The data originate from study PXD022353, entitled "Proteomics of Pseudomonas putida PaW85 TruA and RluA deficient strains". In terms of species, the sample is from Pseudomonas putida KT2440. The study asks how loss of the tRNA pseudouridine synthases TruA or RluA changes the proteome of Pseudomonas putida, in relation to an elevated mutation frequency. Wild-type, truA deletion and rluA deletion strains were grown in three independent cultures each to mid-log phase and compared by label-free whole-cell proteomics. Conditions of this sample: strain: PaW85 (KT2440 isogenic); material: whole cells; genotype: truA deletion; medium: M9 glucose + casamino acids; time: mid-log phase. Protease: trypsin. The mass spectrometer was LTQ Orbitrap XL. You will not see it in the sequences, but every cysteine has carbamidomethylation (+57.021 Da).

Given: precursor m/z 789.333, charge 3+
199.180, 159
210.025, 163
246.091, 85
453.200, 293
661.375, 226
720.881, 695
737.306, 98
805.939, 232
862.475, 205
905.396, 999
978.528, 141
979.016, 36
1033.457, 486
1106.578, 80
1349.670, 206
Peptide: MNAEDPDVGTGM[Oxidation]VGAPACGDVMR
Estimated confidence: toss-up, 55%
Close rivals: other, toss-up, 45%
Fragment assignments: 246.091 is b2, 453.200 is y8++, 737.306 is y6, 905.396 is y8, 1033.457 is y10